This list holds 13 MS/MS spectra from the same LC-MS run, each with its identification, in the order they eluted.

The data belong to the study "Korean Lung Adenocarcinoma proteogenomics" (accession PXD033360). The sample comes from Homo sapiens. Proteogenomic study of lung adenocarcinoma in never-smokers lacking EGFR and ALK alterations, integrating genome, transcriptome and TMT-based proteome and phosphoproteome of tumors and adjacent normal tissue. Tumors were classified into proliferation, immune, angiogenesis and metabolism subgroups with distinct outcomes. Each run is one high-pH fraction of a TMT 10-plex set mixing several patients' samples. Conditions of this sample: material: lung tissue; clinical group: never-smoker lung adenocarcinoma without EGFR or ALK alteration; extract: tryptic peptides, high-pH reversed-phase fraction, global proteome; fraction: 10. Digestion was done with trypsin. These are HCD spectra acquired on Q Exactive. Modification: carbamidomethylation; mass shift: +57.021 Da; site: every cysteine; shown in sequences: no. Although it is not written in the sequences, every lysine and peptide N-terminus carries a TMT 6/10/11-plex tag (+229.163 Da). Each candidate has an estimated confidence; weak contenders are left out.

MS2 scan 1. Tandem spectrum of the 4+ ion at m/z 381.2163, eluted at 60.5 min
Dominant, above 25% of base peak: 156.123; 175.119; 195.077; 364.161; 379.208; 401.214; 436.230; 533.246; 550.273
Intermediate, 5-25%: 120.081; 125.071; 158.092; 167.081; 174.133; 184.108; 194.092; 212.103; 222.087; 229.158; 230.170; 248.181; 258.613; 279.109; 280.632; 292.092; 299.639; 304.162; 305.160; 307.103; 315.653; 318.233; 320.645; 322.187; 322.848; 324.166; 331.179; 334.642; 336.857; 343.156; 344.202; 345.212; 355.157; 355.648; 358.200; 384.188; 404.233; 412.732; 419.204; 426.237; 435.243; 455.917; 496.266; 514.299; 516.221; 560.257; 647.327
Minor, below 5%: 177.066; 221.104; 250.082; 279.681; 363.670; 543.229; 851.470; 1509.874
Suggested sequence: AREEHRIPER
Certainty: near certain, 99%
Elemental formula: C61[13C]4H109N22[15N]O19
Protein match: Inter-alpha-trypsin inhibitor heavy chain H3 (ITIH3, Q06033)
Neutral mass: 1520.836 Da
Residues the ladder does not order: A1-R2, H5-R6
Annotated peaks:
m/z 158.092: y1-NH3
m/z 175.119: y1
m/z 229.158: b2^2
m/z 230.170: intact tag
m/z 304.162: y2
m/z 336.857: b6^3
m/z 358.200: b4^2
m/z 384.188: y3-NH3
m/z 401.214: y3
m/z 404.233: y6^2
m/z 496.266: b6-NH3^2
m/z 514.299: y4

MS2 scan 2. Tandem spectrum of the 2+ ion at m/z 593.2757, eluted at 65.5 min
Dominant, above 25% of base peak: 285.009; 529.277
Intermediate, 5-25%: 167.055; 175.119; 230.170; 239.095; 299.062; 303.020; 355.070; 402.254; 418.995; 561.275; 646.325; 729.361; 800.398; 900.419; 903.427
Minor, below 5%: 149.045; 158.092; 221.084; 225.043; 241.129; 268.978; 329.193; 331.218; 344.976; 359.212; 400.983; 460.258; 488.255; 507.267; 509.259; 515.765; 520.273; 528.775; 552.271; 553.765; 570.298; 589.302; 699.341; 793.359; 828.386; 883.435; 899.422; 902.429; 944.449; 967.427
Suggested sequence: EETGM[+15.9949]AM[+15.9949]R
Certainty: very likely, 90%
Elemental formula: C43[13C]4H81N12[15N]O18S2
Protein match: Protein-glutamine gamma-glutamyltransferase 2 (TGM2, P21980)
Neutral mass: 1184.537 Da
Residues the ladder does not order: A6-M7
Annotated peaks:
m/z 158.092: y1-NH3
m/z 175.119: y1
m/z 230.170: intact tag
m/z 329.193: y3-CH4SO
m/z 331.218: a1
m/z 359.212: b1
m/z 460.258: a2
m/z 488.255: b2
m/z 561.275: precursor-CH4SO^2
m/z 589.302: b3
m/z 646.325: b4
m/z 729.361: b5-CH4SO
m/z 793.359: b5
m/z 800.398: b6-CH4SO

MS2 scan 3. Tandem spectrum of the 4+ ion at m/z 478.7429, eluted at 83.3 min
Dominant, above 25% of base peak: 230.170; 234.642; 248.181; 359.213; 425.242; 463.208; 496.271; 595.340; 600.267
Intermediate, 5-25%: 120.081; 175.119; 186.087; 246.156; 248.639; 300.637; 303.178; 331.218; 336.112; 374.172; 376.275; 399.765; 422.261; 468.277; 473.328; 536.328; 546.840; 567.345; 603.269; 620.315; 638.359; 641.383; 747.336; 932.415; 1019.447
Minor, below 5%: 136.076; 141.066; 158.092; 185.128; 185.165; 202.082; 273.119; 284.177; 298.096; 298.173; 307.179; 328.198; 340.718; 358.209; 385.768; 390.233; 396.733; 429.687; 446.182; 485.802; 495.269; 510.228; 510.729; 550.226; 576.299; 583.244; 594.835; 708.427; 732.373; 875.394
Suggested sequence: EHVIANSGQFHCQR
Certainty: near certain, 99%
Elemental formula: C78[13C]4H127N26[15N]O24S
Protein match: Nck-associated protein 1-like (NCKAP1L, P55160)
Neutral mass: 1910.942 Da
Residues the ladder does not order: none
Annotated peaks:
m/z 120.081: immonium F
m/z 158.092: y1-NH3
m/z 175.119: y1
m/z 185.128: int. IA
m/z 186.087: int. AN
m/z 202.082: int. NS
m/z 230.170: intact tag
m/z 248.639: b2^2
m/z 273.119: int. ANS
m/z 298.096: int. HC
m/z 298.173: b3^2
m/z 300.637: y4^2
m/z 303.178: y2
m/z 331.218: a1
m/z 359.213: b1
m/z 374.172: y5^2
m/z 390.233: b5^2
m/z 429.687: y6-NH3^2
m/z 446.182: y3-NH3
m/z 463.208: y3
m/z 468.277: a2
m/z 496.271: b2
m/z 510.228: y8^2
m/z 510.729: y8^2 M+1
m/z 567.345: a3
m/z 583.244: y4-NH3
m/z 595.340: b3
m/z 600.267: y4
m/z 708.427: b4
m/z 747.336: y5
m/z 875.394: y6
m/z 932.415: y7
m/z 1019.447: y8

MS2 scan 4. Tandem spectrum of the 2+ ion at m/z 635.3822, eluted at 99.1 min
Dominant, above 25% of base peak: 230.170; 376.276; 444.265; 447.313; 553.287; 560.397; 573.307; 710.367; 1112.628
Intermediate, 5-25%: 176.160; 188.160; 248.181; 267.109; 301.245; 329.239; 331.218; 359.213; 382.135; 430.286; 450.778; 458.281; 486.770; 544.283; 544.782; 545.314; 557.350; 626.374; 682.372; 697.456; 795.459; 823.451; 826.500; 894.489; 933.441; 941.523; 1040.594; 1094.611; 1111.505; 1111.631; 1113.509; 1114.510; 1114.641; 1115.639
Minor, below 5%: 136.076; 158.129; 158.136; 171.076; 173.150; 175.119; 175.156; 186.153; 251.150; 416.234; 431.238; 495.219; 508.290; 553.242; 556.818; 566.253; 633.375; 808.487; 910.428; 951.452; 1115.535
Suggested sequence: VDEHLAK
Certainty: near certain, 99%
Elemental formula: C51[13C]8H98N12[15N]2O16
Protein match: Annexin A3 (ANXA3, P12429)
Neutral mass: 1268.750 Da
Residues the ladder does not order: none
Annotated peaks:
m/z 230.170: intact tag
m/z 251.150: int. HL
m/z 267.109: int. EH
m/z 301.245: a1
m/z 329.239: b1
m/z 376.276: y1
m/z 382.135: int. DEH
m/z 430.286: y2-NH3
m/z 444.265: b2
m/z 447.313: y2
m/z 495.219: int. DEHL
m/z 545.314: a3
m/z 560.397: y3
m/z 573.307: b3
m/z 626.374: precursor-H2O^2
m/z 682.372: a4
m/z 697.456: y4
m/z 710.367: b4
m/z 795.459: a5
m/z 808.487: y5-H2O
m/z 823.451: b5
m/z 826.500: y5
m/z 894.489: b6
m/z 941.523: y6

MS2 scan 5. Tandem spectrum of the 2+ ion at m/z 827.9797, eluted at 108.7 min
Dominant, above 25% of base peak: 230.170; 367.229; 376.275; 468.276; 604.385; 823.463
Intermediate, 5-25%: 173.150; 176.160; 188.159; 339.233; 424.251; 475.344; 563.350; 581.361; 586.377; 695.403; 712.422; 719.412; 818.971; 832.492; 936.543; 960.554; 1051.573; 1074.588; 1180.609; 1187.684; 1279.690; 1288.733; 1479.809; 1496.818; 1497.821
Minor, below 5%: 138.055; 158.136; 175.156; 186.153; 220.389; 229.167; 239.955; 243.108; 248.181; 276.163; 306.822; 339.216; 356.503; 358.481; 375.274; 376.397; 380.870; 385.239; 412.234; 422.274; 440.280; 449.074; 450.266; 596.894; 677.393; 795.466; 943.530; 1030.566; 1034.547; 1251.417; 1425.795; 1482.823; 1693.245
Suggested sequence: HTLNQIDEVK
Certainty: near certain, 99%
Elemental formula: C67[13C]8H125N17[15N]2O22
Protein match: Alpha-2-HS-glycoprotein (AHSG, P02765)
Neutral mass: 1653.945 Da
Residues the ladder does not order: none
Annotated peaks:
m/z 230.170: intact tag
m/z 243.108: int. NQ
m/z 339.233: a1
m/z 367.229: b1
m/z 376.275: y1
m/z 412.234: b5^2
m/z 440.280: a2
m/z 450.266: b2-H2O
m/z 468.276: b2
m/z 475.344: y2
m/z 563.350: b3-H2O
m/z 581.361: b3
m/z 586.377: y3-H2O
m/z 604.385: y3
m/z 677.393: b4-H2O
m/z 695.403: b4
m/z 719.412: y4
m/z 795.466: a5
m/z 818.971: precursor-H2O^2
m/z 823.463: b5
m/z 832.492: y5
m/z 936.543: b6
m/z 943.530: y6-NH3
m/z 960.554: y6
m/z 1034.547: b7-NH3
m/z 1051.573: b7
m/z 1074.588: y7
m/z 1180.609: b8
m/z 1187.684: y8
m/z 1279.690: b9
m/z 1288.733: y9

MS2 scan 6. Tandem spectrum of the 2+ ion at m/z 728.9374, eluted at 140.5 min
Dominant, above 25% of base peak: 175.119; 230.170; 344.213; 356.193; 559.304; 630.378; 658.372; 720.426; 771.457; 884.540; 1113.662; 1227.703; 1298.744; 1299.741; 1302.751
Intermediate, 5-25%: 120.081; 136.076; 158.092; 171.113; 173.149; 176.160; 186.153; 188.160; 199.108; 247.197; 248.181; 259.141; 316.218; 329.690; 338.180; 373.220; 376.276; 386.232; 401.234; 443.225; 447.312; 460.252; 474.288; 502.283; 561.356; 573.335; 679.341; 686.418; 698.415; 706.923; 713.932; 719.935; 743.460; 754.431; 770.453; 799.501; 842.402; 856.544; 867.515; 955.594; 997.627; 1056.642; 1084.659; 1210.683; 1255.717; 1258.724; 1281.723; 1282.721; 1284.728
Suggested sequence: NGTGVLILSPTR
Certainty: near certain, 99%
Elemental formula: C61[13C]4H114N17[15N]O19
Protein match: ATP-dependent RNA helicase DDX18 (DDX18, Q9NVP1)
Neutral mass: 1455.860 Da
Residues the ladder does not order: P10-T11
Annotated peaks:
m/z 158.092: y1-NH3
m/z 171.113: int. PT-CO
m/z 175.119: y1
m/z 199.108: int. PT
m/z 230.170: intact tag
m/z 259.141: y2-NH3
m/z 316.218: a1
m/z 344.213: b1
m/z 356.193: y3-NH3
m/z 373.220: y3
m/z 401.234: b2
m/z 443.225: y4-NH3
m/z 460.252: y4
m/z 474.288: a3
m/z 502.283: b3
m/z 559.304: b4
m/z 573.335: y5
m/z 630.378: a5
m/z 658.372: b5
m/z 686.418: y6
m/z 719.935: precursor-H2O^2
m/z 720.426: precursor-NH3^2
m/z 743.460: a6
m/z 754.431: b6-NH3
m/z 771.457: b6
m/z 799.501: y7
m/z 856.544: a7
m/z 867.515: b7-NH3
m/z 884.540: b7
m/z 955.594: y9
m/z 997.627: b8
m/z 1056.642: y10
m/z 1084.659: b9
m/z 1113.662: y11

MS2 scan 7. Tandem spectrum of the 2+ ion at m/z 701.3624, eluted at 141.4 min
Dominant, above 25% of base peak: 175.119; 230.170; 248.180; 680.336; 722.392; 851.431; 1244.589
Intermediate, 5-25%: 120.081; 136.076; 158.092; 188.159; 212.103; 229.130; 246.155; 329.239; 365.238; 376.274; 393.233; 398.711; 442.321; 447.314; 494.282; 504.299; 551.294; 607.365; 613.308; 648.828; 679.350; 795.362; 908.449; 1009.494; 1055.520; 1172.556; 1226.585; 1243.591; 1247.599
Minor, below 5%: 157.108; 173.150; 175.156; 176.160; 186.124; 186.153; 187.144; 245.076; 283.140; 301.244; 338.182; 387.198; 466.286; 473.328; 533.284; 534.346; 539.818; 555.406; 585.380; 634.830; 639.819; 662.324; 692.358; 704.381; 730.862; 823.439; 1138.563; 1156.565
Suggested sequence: YTLDEFGTAR
Certainty: near certain, 99%
Elemental formula: C60[13C]4H97N14[15N]O20
Protein match: Conserved oligomeric Golgi complex subunit 6 (COG6, Q9Y2V7)
Neutral mass: 1400.710 Da
Residues the ladder does not order: F6-G7
Annotated peaks:
m/z 120.081: immonium F
m/z 136.076: immonium Y
m/z 157.108: y1-H2O
m/z 158.092: y1-NH3
m/z 175.119: y1
m/z 229.130: y2-NH3
m/z 230.170: intact tag
m/z 245.076: int. DE
m/z 246.155: y2
m/z 365.238: a1
m/z 387.198: y4-NH3
m/z 393.233: b1
m/z 466.286: a2
m/z 494.282: b2
m/z 533.284: y5-H2O
m/z 551.294: y5
m/z 607.365: b3
m/z 662.324: y6-H2O
m/z 680.336: y6
m/z 692.358: precursor-H2O^2
m/z 704.381: b4-H2O
m/z 722.392: b4
m/z 795.362: y7
m/z 823.439: a5
m/z 851.431: b5
m/z 908.449: y8
m/z 1009.494: y9
m/z 1055.520: b7
m/z 1138.563: b8-H2O
m/z 1156.565: b8

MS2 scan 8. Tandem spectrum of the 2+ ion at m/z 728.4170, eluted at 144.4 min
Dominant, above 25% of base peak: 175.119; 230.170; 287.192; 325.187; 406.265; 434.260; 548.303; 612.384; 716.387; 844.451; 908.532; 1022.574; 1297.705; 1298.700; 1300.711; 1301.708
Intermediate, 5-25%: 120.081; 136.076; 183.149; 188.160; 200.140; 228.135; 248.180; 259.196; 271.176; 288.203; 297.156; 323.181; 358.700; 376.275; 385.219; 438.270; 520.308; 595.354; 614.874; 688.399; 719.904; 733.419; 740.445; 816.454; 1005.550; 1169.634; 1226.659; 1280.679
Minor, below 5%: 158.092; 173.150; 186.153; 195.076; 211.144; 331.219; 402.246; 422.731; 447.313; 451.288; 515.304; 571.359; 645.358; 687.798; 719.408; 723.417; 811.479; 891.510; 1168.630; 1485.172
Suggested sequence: GFNPAQPLNIR
Certainty: near certain, 99%
Elemental formula: C63[13C]4H107N18[15N]O17
Protein match: Nuclear pore complex protein Nup160 (NUP160, Q12769)
Neutral mass: 1454.819 Da
Residues the ladder does not order: P7-L8
Annotated peaks:
m/z 120.081: immonium F
m/z 158.092: y1-NH3
m/z 175.119: y1
m/z 183.149: int. PL-CO
m/z 200.140: int. LN-CO
m/z 211.144: int. PL
m/z 228.135: int. LN
m/z 230.170: intact tag
m/z 259.196: a1
m/z 271.176: y2-NH3
m/z 287.192: b1
m/z 288.203: y2
m/z 297.156: int. PAQ
m/z 325.187: int. PLN
m/z 385.219: y3-NH3
m/z 402.246: y3
m/z 406.265: a2
m/z 434.260: b2
m/z 438.270: int. PLNI
m/z 520.308: a3
m/z 548.303: b3
m/z 595.354: y5-NH3
m/z 612.384: y5
m/z 645.358: b4
m/z 688.399: a5
m/z 716.387: b5
m/z 719.408: precursor-H2O^2
m/z 719.904: precursor-NH3^2
m/z 723.417: y6-NH3
m/z 740.445: y6
m/z 811.479: y7
m/z 816.454: a6
m/z 844.451: b6
m/z 891.510: y8-NH3
m/z 908.532: y8
m/z 1005.550: y9-NH3
m/z 1022.574: y9
m/z 1168.630: b9
m/z 1169.634: y10

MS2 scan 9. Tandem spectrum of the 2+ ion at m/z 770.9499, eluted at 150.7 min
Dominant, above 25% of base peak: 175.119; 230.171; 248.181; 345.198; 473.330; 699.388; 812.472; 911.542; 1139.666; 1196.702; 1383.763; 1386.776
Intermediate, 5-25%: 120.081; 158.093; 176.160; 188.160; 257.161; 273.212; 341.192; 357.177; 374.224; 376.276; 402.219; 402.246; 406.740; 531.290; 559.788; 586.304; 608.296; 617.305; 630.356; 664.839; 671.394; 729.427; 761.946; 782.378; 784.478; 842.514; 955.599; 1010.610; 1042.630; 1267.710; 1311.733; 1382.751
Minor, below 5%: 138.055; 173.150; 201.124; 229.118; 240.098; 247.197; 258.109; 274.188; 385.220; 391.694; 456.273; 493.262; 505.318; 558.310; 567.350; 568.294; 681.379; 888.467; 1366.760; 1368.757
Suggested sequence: DGPSLLVVEQVR
Certainty: near certain, 99%
Elemental formula: C65[13C]4H118N17[15N]O21
Protein match: Leucine-rich repeat-containing protein 47 (LRRC47, Q8N1G4)
Neutral mass: 1539.885 Da
Residues the ladder does not order: none
Annotated peaks:
m/z 158.093: y1-NH3
m/z 175.119: y1
m/z 201.124: int. SL
m/z 229.118: int. VE
m/z 230.171: intact tag
m/z 240.098: int. EQ-H2O
m/z 257.161: y2-NH3
m/z 258.109: int. EQ
m/z 274.188: y2
m/z 345.198: b1
m/z 357.177: int. VEQ
m/z 374.224: a2
m/z 385.220: y3-NH3
m/z 402.219: b2
m/z 402.246: y3
m/z 531.290: y4
m/z 558.310: a4
m/z 568.294: b4-H2O
m/z 586.304: b4
m/z 630.356: y5
m/z 671.394: a5
m/z 681.379: b5-H2O
m/z 699.388: b5
m/z 729.427: y6
m/z 761.946: precursor-H2O^2
m/z 784.478: a6
m/z 812.472: b6
m/z 842.514: y7
m/z 911.542: b7
m/z 955.599: y8
m/z 1010.610: b8
m/z 1042.630: y9
m/z 1196.702: y11
m/z 1267.710: b10

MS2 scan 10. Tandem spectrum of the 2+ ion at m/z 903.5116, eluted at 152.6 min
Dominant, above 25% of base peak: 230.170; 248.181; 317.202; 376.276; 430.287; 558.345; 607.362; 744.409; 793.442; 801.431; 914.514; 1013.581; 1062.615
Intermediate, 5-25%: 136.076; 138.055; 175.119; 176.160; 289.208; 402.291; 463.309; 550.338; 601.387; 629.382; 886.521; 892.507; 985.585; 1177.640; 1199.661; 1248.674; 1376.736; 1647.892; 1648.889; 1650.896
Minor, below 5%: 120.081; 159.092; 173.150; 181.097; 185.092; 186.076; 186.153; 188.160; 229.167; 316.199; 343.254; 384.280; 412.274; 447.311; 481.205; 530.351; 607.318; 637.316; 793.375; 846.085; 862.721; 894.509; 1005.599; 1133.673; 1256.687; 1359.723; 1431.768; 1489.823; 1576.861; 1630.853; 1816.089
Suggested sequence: SIQADGLVWGSSK
Certainty: near certain, 99%
Elemental formula: C75[13C]8H134N18[15N]2O24
Protein match: Elongation factor 1-beta (EEF1B2, P24534)
Neutral mass: 1805.009 Da
Residues the ladder does not order: none
Annotated peaks:
m/z 159.092: immonium W
m/z 230.170: intact tag
m/z 289.208: a1
m/z 317.202: b1
m/z 376.276: y1
m/z 402.291: a2
m/z 412.274: b2-H2O
m/z 430.287: b2
m/z 463.309: y2
m/z 530.351: a3
m/z 550.338: y3
m/z 558.345: b3
m/z 601.387: a4
m/z 607.362: y4
m/z 629.382: b4
m/z 744.409: b5
m/z 793.442: y5
m/z 801.431: b6
m/z 886.521: a7
m/z 892.507: y6
m/z 894.509: precursor-H2O^2
m/z 914.514: b7
m/z 985.585: a8
m/z 1005.599: y7
m/z 1013.581: b8
m/z 1062.615: y8
m/z 1177.640: y9
m/z 1199.661: b9
m/z 1248.674: y10
m/z 1256.687: b10
m/z 1376.736: y11
m/z 1489.823: y12

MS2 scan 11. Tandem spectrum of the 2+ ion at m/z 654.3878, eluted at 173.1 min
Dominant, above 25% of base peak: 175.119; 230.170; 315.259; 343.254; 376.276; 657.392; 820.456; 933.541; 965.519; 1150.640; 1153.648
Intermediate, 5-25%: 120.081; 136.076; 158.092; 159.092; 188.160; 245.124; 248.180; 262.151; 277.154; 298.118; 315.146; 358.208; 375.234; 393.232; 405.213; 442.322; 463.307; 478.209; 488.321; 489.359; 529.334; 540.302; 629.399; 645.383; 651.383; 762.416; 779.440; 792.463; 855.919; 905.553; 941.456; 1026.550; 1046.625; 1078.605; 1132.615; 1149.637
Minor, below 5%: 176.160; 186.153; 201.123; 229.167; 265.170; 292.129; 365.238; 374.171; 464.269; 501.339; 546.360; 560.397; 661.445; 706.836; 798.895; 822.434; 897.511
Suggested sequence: LWQYLLSR
Certainty: near certain, 99%
Elemental formula: C60[13C]4H99N14[15N]O14
Protein match: Catechol O-methyltransferase domain-containing protein 1 (COMTD1, Q86VU5)
Neutral mass: 1306.761 Da
Residues the ladder does not order: none
Annotated peaks:
m/z 136.076: immonium Y
m/z 158.092: y1-NH3
m/z 159.092: immonium W
m/z 175.119: y1
m/z 201.123: int. LS
m/z 230.170: intact tag
m/z 245.124: y2-NH3
m/z 262.151: y2
m/z 277.154: int. YL
m/z 292.129: int. QY
m/z 315.146: int. WQ
m/z 315.259: a1
m/z 343.254: b1
m/z 358.208: y3-NH3
m/z 375.234: y3
m/z 405.213: int. QYL
m/z 478.209: int. WQY
m/z 488.321: y4
m/z 501.339: a2
m/z 529.334: b2
m/z 629.399: a3
m/z 645.383: precursor-H2O^2
m/z 651.383: y5
m/z 657.392: b3
m/z 762.416: y6-NH3
m/z 779.440: y6
m/z 792.463: a4
m/z 820.456: b4
m/z 933.541: b5
m/z 965.519: y7
m/z 1046.625: b6

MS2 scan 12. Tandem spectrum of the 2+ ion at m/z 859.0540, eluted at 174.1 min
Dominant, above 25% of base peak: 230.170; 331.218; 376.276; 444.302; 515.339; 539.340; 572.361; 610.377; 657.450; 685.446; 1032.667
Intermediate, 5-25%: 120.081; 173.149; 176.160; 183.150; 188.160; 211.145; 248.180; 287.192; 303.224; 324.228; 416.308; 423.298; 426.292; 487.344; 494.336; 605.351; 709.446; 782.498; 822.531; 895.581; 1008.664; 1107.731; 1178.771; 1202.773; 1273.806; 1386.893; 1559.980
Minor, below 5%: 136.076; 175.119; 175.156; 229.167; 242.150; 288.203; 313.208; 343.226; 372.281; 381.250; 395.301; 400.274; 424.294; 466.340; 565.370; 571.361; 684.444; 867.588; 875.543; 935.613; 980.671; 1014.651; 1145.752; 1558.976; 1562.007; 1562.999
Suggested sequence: TLAGLPLLVAYK
Certainty: near certain, 99%
Elemental formula: C77[13C]8H143N15[15N]2O19
Protein match: Eukaryotic translation initiation factor 5B (EIF5B, O60841)
Neutral mass: 1716.093 Da
Residues the ladder does not order: none
Annotated peaks:
m/z 136.076: immonium Y
m/z 183.150: int. LP-CO
m/z 211.145: int. LP
m/z 230.170: intact tag
m/z 242.150: int. LAG
m/z 303.224: a1
m/z 324.228: int. LPL
m/z 331.218: b1
m/z 376.276: y1
m/z 381.250: int. GLPL
m/z 416.308: a2
m/z 423.298: int. PLLV
m/z 426.292: b2-H2O
m/z 444.302: b2
m/z 487.344: a3
m/z 494.336: int. PLLVA
m/z 515.339: b3
m/z 539.340: y2
m/z 572.361: b4
m/z 610.377: y3
m/z 657.450: a5
m/z 685.446: b5
m/z 709.446: y4
m/z 782.498: b6
m/z 822.531: y5
m/z 867.588: a7
m/z 895.581: b7
m/z 935.613: y6
m/z 980.671: a8
m/z 1008.664: b8
m/z 1032.667: y7
m/z 1107.731: b9
m/z 1145.752: y8
m/z 1178.771: b10
m/z 1202.773: y9
m/z 1273.806: y10
m/z 1386.893: y11

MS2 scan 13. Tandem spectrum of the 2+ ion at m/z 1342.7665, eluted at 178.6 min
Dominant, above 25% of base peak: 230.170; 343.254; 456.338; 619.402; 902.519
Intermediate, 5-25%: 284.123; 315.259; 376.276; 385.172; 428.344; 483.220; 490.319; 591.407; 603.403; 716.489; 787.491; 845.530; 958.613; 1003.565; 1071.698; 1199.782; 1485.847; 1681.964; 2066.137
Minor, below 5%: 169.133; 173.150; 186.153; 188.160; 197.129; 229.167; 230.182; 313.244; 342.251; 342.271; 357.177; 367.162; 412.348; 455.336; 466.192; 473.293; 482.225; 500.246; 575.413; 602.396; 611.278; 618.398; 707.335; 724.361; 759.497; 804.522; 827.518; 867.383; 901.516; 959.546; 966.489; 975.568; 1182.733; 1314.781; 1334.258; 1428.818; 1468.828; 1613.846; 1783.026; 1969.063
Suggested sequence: LLYPADTPVGNDQLLEILNK
Certainty: near certain, 99%
Elemental formula: C117[13C]8H204N26[15N]2O36
Protein match: Periostin (POSTN, Q15063)
Neutral mass: 2683.518 Da
Residues the ladder does not order: P4-A5, P8-V9, D12-Q13
Annotated peaks:
m/z 169.133: int. PV-CO
m/z 197.129: int. PV
m/z 230.170: intact tag
m/z 284.123: int. PAD
m/z 315.259: a1
m/z 343.254: b1
m/z 357.177: int. DQL
m/z 376.276: y1
m/z 385.172: int. PADT
m/z 428.344: a2
m/z 456.338: b2
m/z 473.293: y2-NH3
m/z 482.225: int. PADTP
m/z 483.220: int. PVGND
m/z 490.319: y2
m/z 591.407: a3
m/z 603.403: y3
m/z 611.278: int. PVGNDQ
m/z 619.402: b3
m/z 716.489: y4
m/z 759.497: a5
m/z 787.491: b5
m/z 827.518: y5-H2O
m/z 845.530: y5
m/z 902.519: b6
m/z 958.613: y6
m/z 975.568: a7
m/z 1003.565: b7
m/z 1071.698: y7
m/z 1182.733: y8-NH3
m/z 1314.781: y9
m/z 1334.258: precursor-NH3^2
m/z 1428.818: y10
m/z 1468.828: y11-NH3
m/z 1485.847: y11
m/z 1613.846: b13
m/z 1681.964: y13
m/z 1783.026: y14
m/z 1969.063: b16
m/z 2066.137: y17